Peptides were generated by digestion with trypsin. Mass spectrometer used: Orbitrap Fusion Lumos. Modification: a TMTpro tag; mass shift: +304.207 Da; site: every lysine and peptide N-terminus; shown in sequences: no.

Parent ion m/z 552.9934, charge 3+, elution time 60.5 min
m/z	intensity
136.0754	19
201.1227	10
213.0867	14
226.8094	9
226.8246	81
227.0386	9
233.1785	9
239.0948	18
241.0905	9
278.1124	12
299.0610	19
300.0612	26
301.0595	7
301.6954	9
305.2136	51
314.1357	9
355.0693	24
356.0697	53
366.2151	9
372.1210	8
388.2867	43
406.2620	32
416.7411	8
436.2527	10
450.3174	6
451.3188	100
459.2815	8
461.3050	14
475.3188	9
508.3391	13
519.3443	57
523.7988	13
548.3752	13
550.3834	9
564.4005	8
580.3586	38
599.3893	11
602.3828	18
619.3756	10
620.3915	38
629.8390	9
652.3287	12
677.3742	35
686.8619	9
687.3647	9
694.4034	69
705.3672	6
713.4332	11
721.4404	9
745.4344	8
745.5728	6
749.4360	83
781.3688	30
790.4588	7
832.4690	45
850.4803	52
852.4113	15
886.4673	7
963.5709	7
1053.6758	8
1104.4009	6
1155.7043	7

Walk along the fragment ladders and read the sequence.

With a charge of 3+, the precursor at m/z 552.9934 amounts to 1655.958 Da as a neutral molecule.

The y ions, taken from the C-terminus, build up from water plus a proton (19.018):
y1 451.3188: +432.3010 = K(+304.21)
y2 580.3586: +129.0398 = E
y3 694.4034: +114.0448 = N
Taking the last y ion from MH+ leaves 962.56 = an unresolved gap

Series: b; read from: N-terminus; start: a proton (1.007):
b1 406.2620: +405.2547 = T with the terminal +304.21
b2 519.3443: +113.0823 = L/I
b3 620.3915: +101.0472 = T
b4 749.4360: +129.0445 = possibly E
b5 850.4803: +101.0443 = T
b6 963.5709: +113.0906 = L/I
Remaining mass between the last b ion and MH+ - H2O: 675.38 = an unresolved gap

That gives TLT<gap 129.0445>TLNEK; these steps do not settle the rest. I and L are not distinguished.

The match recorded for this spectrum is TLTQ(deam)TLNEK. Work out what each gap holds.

129.0445 Da is Q(deam), whose residues add up to 129.043.
Its calculated mass is 1655.959 Da, and the precursor gives 1655.958.

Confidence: 0.99
Annotation: 451.3188 y_1+; 580.3586 y_2+; 694.4034 y_3+; 406.2620 b_1+; 519.3443 b_2+; 620.3915 b_3+; 749.4360 b_4+; 850.4803 b_5+; 963.5709 b_6+; 677.3742 y_3-NH3+; 790.4588 y_4-NH3+; 602.3828 b_3-H2O+; 832.4690 b_5-H2O+; 721.4404 a_4+; 305.2136 whole tag